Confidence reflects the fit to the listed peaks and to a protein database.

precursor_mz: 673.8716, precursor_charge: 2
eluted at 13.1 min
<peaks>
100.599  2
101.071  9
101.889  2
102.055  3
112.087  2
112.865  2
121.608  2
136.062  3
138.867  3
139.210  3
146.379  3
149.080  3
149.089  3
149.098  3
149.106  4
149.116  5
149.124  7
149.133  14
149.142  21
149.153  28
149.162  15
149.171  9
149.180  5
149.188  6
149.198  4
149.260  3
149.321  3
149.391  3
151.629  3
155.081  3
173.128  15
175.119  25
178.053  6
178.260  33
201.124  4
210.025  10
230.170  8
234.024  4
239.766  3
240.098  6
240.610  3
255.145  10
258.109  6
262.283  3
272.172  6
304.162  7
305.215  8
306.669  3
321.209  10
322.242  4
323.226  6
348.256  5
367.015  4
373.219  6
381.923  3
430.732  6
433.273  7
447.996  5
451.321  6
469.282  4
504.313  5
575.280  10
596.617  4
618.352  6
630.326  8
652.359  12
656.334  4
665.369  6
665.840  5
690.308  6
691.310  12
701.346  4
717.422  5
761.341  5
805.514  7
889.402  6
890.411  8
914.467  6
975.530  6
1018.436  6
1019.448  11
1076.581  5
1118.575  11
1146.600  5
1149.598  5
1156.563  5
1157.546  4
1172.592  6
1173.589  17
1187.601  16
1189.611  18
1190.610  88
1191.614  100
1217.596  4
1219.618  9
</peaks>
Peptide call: (+304.21)-QANVQETPR (confidence 0.90)
Theoretical neutral mass: 1345.7275 Da | Error: +0.9 ppm | Cleavages seen: 7 of 8 | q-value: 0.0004 | Protein's organism: Mus musculus
Peak annotations: [(175.119, "y(1) +R"), (272.172, "y(2) +P"), (373.219, "y(3) +T"), (630.326, "y(5) +QE"), (914.467, "y(8) +ANV"), (433.273, "b(1) +(+304.21)-Q"), (504.313, "b(2) +A"), (618.352, "b(3) +N"), (717.422, "b(4) +V"), (255.145, "y(2)-NH3"), (101.071, "immonium Q"), (102.055, "immonium E"), (112.087, "immonium R-NH3"), (305.215, "tag ion")]

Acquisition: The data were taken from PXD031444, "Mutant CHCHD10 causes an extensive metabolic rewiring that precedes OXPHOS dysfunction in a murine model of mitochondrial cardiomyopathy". Sample: Mus musculus. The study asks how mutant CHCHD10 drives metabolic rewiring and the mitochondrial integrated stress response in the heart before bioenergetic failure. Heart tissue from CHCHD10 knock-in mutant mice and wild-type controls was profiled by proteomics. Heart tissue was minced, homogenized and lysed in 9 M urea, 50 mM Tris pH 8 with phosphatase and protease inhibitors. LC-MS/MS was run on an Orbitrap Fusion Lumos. Protein digestion was performed with trypsin. Measured on Orbitrap Fusion Lumos (HCD).